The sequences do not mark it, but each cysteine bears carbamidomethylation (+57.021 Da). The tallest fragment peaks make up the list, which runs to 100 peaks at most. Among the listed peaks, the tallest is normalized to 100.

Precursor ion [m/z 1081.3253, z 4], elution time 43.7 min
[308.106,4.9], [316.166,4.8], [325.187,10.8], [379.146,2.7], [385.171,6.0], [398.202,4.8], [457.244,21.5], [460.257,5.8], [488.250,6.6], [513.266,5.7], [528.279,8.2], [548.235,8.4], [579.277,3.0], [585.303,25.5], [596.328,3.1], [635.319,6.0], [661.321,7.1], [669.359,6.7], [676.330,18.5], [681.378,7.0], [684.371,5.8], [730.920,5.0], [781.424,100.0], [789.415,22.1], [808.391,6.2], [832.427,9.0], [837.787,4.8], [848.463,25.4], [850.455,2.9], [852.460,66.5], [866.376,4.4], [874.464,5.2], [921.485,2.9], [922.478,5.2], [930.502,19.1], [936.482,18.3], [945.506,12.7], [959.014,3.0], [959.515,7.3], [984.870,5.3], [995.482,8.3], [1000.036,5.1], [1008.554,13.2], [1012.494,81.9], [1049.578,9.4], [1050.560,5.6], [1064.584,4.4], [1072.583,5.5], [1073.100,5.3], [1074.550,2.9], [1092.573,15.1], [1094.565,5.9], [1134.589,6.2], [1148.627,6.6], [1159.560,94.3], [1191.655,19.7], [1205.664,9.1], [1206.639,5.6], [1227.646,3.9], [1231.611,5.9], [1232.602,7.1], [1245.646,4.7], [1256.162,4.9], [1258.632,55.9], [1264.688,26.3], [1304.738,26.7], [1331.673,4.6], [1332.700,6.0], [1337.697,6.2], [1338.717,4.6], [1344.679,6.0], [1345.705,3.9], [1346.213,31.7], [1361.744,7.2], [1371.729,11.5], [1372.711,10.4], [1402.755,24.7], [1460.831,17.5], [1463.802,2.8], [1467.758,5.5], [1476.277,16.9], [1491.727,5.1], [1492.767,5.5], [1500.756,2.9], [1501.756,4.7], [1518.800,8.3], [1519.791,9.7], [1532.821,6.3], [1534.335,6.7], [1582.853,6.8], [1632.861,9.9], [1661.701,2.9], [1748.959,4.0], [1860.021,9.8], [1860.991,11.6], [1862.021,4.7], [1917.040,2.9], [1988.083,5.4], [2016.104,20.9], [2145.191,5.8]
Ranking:
* SGASLYLRPFVIGVGDNLGVKPASEYLFIVFCAPVGAYFK (prob. 99%)
Modified residues: only the fixed ones
Theoretical neutral mass: 4321.2650 Da
Precursor mass error: +1.6 ppm
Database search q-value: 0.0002
Observed mass: 4321.272 Da
Residues whose order the peaks leave open: S1-Y6, L7-R8, G15-D16, N17-L18, P22-E25, Y38-K40
Annotation: 308.11: int FC, 325.19: int APVG, 379.15: int FCA, 385.17: int PASE, 398.20: b5-H2O, 457.24: y3, 488.25: int PVGAY, 528.28: y4, 548.24: int PASEY, 579.28: b6, 585.30: y5, 596.33: b11++, 635.32: int PVGAYF, 661.32: int PASEYL, 681.38: b13++, 684.37: y6, 730.92: b14++, 781.42: y7, 848.46: b8, 852.46: y8, 921.49: b18-H2O++, 930.50: b18++, 945.51: b9, 959.01: b19++, 995.48: y9-NH3, 1000.04: b20-NH3++, 1008.55: b20++, 1012.49: y9, 1064.58: a10, 1072.58: b21++, 1092.57: b10, 1159.56: y10, 1191.66: b11, 1256.16: b25-NH3++, 1258.63: y11, 1264.69: b25++, 1304.74: b12, 1337.70: b26-NH3++, 1345.71: y24++, 1346.21: b26++, 1361.74: b13, 1371.73: y12, 1402.76: b27++, 1460.83: b14, 1467.76: b28-NH3++, 1476.28: b28++, 1500.76: y28-H2O++, 1501.76: y13-NH3, 1518.80: y13, 1519.79: y13 M+1, 1532.82: b29++, 1632.86: b16, 1860.02: b18, 1860.99: b35-NH3++, 1917.04: b19, 1988.08: a20, 2016.10: b20

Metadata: Proteolysis: trypsin.